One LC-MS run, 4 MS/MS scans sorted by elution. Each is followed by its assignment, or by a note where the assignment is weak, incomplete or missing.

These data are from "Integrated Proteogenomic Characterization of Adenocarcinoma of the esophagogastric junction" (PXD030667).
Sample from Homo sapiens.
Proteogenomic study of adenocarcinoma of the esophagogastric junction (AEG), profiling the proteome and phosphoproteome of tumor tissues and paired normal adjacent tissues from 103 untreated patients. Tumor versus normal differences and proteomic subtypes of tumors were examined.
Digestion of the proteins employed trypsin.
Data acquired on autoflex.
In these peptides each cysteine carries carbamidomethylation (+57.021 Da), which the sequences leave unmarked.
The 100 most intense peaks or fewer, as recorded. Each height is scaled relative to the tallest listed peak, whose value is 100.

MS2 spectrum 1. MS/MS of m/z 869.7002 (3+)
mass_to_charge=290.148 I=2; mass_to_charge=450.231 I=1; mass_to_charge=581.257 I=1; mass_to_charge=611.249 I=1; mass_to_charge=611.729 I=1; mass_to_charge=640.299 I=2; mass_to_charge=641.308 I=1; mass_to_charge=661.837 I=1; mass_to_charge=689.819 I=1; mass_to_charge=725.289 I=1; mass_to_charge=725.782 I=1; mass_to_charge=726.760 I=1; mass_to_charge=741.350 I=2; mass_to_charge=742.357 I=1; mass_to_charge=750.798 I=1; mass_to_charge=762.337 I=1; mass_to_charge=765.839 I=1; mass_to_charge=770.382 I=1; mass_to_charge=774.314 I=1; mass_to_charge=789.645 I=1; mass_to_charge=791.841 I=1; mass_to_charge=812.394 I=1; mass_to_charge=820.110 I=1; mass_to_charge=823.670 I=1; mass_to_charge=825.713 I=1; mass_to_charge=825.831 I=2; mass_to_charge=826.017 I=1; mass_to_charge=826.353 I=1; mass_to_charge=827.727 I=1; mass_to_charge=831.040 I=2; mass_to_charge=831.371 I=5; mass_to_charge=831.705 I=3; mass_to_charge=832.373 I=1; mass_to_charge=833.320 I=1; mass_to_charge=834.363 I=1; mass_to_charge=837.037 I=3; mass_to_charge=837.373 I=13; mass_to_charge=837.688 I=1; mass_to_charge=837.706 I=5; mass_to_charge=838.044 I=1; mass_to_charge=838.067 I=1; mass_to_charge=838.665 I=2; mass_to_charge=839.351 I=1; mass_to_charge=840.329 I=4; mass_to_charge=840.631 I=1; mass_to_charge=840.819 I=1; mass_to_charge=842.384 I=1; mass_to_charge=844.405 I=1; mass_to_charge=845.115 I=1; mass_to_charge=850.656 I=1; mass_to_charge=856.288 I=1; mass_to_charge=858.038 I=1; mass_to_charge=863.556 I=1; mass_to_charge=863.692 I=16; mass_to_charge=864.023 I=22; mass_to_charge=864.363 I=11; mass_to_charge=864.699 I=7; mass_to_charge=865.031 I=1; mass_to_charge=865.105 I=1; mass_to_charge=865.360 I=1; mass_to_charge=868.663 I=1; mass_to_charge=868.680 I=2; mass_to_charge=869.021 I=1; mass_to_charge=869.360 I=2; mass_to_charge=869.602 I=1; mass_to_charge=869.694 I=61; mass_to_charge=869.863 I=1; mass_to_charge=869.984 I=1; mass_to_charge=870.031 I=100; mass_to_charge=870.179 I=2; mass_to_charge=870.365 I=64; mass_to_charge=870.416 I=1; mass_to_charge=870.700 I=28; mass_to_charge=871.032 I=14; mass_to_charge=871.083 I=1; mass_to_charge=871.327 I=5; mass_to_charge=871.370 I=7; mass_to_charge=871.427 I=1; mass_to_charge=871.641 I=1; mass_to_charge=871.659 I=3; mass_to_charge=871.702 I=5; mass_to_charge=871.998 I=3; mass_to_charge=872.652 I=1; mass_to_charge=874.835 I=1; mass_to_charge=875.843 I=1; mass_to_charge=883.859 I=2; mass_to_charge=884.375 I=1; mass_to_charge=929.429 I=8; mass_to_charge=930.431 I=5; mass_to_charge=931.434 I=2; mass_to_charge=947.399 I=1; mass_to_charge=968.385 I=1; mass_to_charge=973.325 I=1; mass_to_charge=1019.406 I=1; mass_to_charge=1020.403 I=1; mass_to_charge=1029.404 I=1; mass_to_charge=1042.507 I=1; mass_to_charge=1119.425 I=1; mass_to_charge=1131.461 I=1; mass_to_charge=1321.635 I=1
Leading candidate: EIKDS[+79.9663]TSQHDDDNISTTSGFSSR 55%; EIKDSTS[+79.9663]QHDDDNISTTSGFSSR 20%; EIKDST[+79.9663]SQHDDDNISTTSGFSSR 15%
Peak labels under the best match: precursor+++ 13C = 870.03; precursor+++ 13C2 = 870.37; precursor+++ = 869.69; precursor+++ 13C3 = 870.70; precursor-H2O+++ 13C = 864.02; precursor-H2O+++ = 863.69; precursor-H2O+++ 13C2 = 864.36; y9 = 929.43; precursor-H2O+++ 13C3 = 864.70; y9 13C = 930.43; precursor-H3PO4+++ = 837.04; y6 = 640.30; y16++ = 883.86; y7 = 741.35; y9 13C2 = 931.43; y6 13C = 641.31; y8 = 842.38; y7 13C = 742.36; b15-NH3++ = 874.84; b15-H3PO4++ = 834.36; b10++ = 611.25; y10 = 1042.51; b18-NH3++ = 1019.41

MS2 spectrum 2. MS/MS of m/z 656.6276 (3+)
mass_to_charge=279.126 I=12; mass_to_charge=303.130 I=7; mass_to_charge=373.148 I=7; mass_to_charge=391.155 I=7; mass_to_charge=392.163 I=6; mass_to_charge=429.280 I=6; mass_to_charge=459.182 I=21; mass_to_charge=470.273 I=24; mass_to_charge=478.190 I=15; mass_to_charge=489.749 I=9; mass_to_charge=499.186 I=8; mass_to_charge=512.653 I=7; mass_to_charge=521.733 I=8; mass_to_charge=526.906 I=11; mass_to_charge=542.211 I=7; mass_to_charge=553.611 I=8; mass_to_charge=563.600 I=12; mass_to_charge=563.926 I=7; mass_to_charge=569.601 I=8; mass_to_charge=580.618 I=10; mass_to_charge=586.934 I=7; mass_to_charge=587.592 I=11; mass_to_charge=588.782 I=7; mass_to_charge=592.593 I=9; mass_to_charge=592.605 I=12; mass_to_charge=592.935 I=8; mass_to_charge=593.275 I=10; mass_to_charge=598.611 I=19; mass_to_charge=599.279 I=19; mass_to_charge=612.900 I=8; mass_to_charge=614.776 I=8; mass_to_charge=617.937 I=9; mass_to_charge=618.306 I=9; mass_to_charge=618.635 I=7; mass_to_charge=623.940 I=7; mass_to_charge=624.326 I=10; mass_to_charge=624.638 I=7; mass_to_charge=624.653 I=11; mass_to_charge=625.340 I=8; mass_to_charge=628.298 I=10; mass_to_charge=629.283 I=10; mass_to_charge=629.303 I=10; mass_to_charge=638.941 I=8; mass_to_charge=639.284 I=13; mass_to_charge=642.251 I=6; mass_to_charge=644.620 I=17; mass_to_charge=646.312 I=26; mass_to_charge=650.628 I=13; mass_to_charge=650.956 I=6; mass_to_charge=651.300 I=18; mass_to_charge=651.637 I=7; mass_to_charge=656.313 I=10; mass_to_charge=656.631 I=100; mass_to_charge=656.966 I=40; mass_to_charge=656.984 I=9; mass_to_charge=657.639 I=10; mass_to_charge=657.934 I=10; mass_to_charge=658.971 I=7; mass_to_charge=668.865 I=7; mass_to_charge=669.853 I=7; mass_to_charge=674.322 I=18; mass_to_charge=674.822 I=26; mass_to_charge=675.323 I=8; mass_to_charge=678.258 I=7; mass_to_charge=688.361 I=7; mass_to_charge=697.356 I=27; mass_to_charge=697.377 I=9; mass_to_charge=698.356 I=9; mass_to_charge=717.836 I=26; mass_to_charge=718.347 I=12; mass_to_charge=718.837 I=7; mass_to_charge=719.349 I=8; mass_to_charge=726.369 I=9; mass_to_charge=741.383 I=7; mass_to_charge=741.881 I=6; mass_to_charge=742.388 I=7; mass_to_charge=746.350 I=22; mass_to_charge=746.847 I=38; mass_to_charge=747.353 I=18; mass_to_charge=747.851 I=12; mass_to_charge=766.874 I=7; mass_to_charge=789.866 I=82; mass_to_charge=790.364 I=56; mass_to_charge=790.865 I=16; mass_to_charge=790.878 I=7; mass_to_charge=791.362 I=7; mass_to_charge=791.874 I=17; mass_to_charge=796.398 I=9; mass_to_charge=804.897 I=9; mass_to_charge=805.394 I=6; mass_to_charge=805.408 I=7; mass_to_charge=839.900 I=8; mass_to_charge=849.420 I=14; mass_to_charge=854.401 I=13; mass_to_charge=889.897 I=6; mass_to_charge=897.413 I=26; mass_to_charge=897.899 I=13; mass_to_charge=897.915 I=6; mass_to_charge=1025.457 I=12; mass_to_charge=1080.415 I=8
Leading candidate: SSSQSGSGPSS[+79.9663]PDSVLRPR 75%; SSSQSGSGPS[+79.9663]SPDSVLRPR 20%
Peak labels under the best match: precursor+++ = 656.63; y15++ = 789.87; y15++ 13C = 790.36; precursor+++ 13C = 656.97; y14++ 13C = 746.85; y14-H3PO4++ = 697.36; y12++ 13C = 674.82; y13++ = 717.84; y17++ = 897.41; y8++ = 470.27; y14++ = 746.35; b5-H2O = 459.18; y17+++ = 598.61; y14++ 13C2 = 747.35; y12++ = 674.32; y15++ 13C2 = 790.87; precursor-H2O+++ = 650.63; y14++ 13C3 = 747.85; y16-H3PO4++ = 804.90; y12++ 13C2 = 675.32; y16+++ = 569.60; y12-H3PO4++ = 625.34; y13-H3PO4++ = 668.87; y10-NH3++ = 588.78; int SSQ = 303.13; b8 = 678.26; y15++ 13C3 = 791.36; y16-H3PO4++ 13C = 805.39; y17++ 13C = 897.92

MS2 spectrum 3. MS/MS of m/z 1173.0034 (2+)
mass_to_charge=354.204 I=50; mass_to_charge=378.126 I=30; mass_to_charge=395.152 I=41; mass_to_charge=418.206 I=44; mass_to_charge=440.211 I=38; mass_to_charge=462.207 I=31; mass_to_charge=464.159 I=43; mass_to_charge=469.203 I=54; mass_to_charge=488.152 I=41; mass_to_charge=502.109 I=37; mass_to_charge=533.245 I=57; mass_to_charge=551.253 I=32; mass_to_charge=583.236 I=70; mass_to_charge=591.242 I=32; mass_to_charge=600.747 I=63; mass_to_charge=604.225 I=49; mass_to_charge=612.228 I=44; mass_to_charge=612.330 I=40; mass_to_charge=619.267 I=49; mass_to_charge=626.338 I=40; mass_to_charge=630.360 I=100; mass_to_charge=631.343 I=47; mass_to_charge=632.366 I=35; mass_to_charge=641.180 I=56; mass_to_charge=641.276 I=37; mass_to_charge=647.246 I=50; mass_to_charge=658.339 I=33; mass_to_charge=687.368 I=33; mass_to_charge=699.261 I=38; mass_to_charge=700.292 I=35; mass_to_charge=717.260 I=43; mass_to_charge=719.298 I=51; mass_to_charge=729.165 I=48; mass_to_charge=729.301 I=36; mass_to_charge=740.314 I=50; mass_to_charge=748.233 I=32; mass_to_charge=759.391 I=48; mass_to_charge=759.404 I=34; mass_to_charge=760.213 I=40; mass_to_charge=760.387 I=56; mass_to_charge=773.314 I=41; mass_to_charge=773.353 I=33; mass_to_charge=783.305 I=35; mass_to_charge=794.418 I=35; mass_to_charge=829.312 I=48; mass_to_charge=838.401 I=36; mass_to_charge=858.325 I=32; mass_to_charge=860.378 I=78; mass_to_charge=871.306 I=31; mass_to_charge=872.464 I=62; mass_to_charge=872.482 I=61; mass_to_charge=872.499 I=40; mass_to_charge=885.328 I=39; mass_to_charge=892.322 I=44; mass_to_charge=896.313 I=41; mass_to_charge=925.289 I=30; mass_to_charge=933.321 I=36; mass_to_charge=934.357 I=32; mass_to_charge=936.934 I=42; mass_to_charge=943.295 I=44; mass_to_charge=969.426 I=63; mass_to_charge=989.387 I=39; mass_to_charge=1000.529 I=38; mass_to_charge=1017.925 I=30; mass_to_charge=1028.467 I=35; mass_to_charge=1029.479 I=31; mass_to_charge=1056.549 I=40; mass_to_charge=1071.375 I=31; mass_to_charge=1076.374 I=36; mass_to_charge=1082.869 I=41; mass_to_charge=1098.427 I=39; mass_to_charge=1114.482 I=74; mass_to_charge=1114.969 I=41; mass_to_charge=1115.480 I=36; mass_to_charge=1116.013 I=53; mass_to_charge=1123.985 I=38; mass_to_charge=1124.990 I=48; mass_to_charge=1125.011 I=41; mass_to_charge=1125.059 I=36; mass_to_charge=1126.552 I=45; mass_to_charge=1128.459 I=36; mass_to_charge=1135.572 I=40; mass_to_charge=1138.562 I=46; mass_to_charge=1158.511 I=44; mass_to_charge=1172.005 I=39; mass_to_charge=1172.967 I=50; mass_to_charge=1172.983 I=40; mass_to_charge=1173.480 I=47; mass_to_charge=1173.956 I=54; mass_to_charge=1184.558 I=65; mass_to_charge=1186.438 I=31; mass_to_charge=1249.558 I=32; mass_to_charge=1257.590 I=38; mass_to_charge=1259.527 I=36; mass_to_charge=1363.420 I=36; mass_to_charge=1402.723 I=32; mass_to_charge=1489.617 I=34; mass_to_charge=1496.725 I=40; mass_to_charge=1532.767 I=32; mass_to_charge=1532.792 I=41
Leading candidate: ELDDS[+79.9663]SSESSDLQLEGPSTLR 30%; ELDDSSS[+79.9663]ESSDLQLEGPSTLR 25%; ELDDSS[+79.9663]SESSDLQLEGPSTLR 25%; none of these 20%
Peak labels under the best match: y6 = 630.36; y8 = 872.48; b8 = 943.30; y9 = 1000.53; y7 = 759.40; y12++ = 658.34; y13 = 1402.72; b8-H2O = 925.29

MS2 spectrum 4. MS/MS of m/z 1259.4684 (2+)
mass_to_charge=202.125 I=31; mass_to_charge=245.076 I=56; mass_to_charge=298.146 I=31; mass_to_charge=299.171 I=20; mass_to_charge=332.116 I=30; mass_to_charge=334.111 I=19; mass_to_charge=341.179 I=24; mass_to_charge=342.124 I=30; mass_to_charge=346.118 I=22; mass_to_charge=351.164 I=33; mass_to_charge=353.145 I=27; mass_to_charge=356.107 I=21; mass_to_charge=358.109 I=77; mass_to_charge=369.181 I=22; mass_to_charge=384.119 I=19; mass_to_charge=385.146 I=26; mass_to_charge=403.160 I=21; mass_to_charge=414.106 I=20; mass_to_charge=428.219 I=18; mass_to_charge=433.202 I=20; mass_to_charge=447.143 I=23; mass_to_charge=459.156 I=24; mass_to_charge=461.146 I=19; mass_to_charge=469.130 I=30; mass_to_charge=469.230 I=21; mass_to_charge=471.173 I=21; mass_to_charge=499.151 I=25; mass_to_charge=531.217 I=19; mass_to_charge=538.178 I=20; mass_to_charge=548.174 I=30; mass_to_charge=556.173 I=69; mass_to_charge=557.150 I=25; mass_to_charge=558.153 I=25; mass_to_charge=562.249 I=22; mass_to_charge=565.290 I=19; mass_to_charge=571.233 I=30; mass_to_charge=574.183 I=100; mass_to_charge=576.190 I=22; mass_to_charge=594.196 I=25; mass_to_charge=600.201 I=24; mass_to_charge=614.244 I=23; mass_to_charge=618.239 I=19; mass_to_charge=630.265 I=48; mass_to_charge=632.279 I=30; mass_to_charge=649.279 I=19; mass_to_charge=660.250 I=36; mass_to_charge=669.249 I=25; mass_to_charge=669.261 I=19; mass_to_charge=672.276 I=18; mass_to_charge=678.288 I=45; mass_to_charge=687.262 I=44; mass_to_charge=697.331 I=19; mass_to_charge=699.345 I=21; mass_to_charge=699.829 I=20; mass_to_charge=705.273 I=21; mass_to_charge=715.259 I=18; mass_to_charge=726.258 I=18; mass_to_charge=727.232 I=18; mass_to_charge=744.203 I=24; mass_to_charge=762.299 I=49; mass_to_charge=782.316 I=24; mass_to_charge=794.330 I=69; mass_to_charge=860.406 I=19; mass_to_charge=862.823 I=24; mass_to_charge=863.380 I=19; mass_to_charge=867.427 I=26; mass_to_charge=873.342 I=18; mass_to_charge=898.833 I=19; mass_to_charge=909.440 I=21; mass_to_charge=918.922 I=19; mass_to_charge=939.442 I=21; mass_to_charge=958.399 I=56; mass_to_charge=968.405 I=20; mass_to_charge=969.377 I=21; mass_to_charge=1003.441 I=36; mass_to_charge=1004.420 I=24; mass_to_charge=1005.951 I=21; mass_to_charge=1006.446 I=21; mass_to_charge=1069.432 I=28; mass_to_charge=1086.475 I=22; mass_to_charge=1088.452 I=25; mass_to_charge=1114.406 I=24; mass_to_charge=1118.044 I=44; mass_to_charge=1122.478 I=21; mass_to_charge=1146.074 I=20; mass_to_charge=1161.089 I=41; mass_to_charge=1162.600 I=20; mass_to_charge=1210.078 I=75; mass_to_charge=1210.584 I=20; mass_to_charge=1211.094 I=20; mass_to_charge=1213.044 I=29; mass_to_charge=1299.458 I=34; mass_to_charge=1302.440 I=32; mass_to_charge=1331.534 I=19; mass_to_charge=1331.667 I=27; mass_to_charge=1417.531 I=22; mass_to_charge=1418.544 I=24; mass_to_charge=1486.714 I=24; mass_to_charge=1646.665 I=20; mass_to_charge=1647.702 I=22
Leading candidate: EMDESLANLSEDEYYS[+79.9663]EEER 80%; none of these 20%
Peak labels: b5-H2O = 574.18; b3-H2O = 358.11; y6-H3PO4 = 794.33; y16-H3PO4++ = 958.40; b6-H2O = 687.26; b9 = 1003.44; y9 = 1299.46; y11-H3PO4 13C = 1418.54; y13-H2O++ = 862.82; y4 = 562.25; y11-H3PO4 = 1417.53; b6 = 705.27; int LAN = 299.17; y3 = 433.20; y14-NH3++ = 898.83; b8-NH3 = 873.34